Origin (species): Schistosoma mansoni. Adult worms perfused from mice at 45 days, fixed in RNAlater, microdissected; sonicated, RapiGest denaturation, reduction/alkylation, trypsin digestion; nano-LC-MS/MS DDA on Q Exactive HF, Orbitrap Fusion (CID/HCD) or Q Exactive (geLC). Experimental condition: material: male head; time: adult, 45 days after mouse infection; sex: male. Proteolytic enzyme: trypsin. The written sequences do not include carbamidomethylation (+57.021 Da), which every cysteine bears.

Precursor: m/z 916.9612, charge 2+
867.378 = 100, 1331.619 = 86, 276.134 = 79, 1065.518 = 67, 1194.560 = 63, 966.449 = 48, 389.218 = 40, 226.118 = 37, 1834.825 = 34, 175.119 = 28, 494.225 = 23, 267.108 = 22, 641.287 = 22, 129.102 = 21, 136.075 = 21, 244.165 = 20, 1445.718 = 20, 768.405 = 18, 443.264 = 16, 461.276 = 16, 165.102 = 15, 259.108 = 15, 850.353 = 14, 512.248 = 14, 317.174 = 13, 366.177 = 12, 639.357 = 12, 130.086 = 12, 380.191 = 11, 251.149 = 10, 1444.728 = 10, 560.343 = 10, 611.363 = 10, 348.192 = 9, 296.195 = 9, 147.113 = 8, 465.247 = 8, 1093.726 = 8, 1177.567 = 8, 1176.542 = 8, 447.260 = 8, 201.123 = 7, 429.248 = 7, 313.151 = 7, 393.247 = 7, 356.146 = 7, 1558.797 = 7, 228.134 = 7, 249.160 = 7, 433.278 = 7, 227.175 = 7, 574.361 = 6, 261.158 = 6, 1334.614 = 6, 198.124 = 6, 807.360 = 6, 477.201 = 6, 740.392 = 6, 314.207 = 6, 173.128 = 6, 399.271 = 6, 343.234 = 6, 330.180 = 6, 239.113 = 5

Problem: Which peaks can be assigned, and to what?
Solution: 175.119 = y1 +R; 512.248 = y4 +SSY; 641.287 = y5 +E; 867.378 = y7 +PE; 966.449 = y8 +V; 1065.518 = y9 +V; 1194.560 = y10 +E; 1331.619 = y11 +H; 276.134 = b2 +FQ; 389.218 = b3 +L; 639.357 = b5 +LH; 768.405 = b6 +E; 850.353 = y7-NH3; 1176.542 = y10-H2O; 259.108 = b2-NH3; 611.363 = a5; 227.175 = internal LL; 239.113 = internal HE-CO; 251.149 = internal LH; 267.108 = internal HE; 296.195 = internal VVP; 356.146 = internal PEE; 366.177 = internal HEV; 380.191 = internal LHE; 465.247 = internal HEVV; 136.075 = imm Y

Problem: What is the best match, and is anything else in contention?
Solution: FQLLHEVVPEESSYR (99%)

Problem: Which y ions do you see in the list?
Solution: y1, y4, y5, y7, y8, y9, y10 and y11.

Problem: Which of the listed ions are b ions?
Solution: b2, b3, b5 and b6.

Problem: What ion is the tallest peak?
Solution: Peak m/z 867.378 -> y7: the last 7 residues (PEESSYR), charge 1+.

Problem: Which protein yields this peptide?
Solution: Putative chaperone binding protein (A0A3Q0KC80), residues 56 to 70.